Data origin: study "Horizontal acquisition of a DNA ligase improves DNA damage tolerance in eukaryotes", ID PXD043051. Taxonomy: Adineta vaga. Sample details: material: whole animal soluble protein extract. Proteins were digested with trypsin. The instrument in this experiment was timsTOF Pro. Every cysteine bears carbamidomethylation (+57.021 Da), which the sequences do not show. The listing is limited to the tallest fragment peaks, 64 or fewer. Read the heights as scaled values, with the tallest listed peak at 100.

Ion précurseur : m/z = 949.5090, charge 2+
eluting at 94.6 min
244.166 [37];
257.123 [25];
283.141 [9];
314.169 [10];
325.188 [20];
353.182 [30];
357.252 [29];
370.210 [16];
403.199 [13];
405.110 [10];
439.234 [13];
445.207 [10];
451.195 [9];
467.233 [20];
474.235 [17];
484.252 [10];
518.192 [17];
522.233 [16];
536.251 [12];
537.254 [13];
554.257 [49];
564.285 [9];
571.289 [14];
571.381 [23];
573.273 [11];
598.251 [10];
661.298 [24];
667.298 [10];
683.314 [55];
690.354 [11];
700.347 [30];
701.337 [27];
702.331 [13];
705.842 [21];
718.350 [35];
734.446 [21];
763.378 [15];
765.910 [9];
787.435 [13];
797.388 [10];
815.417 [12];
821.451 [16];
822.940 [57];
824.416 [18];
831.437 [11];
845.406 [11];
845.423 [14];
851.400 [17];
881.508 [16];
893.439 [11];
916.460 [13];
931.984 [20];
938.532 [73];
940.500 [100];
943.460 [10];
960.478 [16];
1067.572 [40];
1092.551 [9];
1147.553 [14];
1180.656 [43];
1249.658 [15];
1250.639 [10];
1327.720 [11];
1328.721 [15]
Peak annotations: 244.166 (y2); 357.252 (y3); 571.381 (y5); 734.446 (y6); 881.508 (y7); 938.532 (y8); 1067.572 (y9); 1180.656 (y10); 1327.720 (y11); 821.451 (y14^2+); 257.123 (b2); 370.210 (b3); 484.252 (b4); 571.289 (b5); 718.350 (b6); 831.437 (b7); 960.478 (b8); 353.182 (b3-NH3); 467.233 (b4-NH3); 554.257 (b5-NH3); 700.347 (b6-H2O); 701.337 (b6-NH3); 943.460 (b8-NH3); 1147.553 (b10-NH3); 690.354 (a6); 940.500 (precursor-H2O^2+); 1328.721 (y11 iso1)
Best hit: QQINSFLEGFYTIIPK
Match probability: 0.99
Mods: none
Molecular formula: C90H136N20O25
Monoisotopic mass: 1896.9985 Da
Error: +2.6 ppm
Explained intensity: 56%
Bonds covered: 12 of 15
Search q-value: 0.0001
Neutral mass: 1897.003 Da